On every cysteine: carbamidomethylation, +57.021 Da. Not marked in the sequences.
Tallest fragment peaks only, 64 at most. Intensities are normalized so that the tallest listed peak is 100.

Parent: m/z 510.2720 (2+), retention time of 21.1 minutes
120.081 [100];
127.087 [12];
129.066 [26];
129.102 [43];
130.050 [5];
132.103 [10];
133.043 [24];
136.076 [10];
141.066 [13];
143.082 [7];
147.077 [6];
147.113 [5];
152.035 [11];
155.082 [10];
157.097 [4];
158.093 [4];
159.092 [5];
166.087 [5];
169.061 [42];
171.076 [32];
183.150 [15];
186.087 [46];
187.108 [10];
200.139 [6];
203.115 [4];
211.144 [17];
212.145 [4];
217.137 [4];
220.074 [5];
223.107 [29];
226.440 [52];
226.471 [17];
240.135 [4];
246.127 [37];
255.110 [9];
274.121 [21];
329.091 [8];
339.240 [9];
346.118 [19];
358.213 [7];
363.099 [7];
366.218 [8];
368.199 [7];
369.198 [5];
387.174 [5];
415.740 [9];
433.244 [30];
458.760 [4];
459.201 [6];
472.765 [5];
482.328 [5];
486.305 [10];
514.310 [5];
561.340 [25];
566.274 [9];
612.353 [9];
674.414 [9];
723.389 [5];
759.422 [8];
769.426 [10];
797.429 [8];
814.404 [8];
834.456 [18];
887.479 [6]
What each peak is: 120.081 (Imm-F), 133.043 (Imm-C(cam)), 158.093 (a2+), 169.061 (b2-NH3+), 186.087 (b2+), 223.107 (y2+), 329.091 (b3-NH3+), 339.240 (int(IKP)), 346.118 (b3+), 358.213 (int(PLF)), 433.244 (y4+), 459.201 (b4+), 486.305 (int(KPLF)), 561.340 (y5+), 797.429 (b7+), 834.456 (y7+)
Best match: GQCIKPLFG
Match confidence: high
Modified residues: only the fixed ones; Formula: C46H74N12O12S; Calculated monoisotopic mass: 1018.5270 Da; Matched intensity: 42%; Backbone bonds with an ion: 5 of 8; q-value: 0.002

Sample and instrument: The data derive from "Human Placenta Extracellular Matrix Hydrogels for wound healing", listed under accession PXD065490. Origin (species): Homo sapiens. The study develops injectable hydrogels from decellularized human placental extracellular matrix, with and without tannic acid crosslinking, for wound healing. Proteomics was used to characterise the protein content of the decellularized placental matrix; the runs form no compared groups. Conditions of this sample: material: decellularized placental extracellular matrix. The digesting enzyme was trypsin. Which instrument? Orbitrap Exploris 480.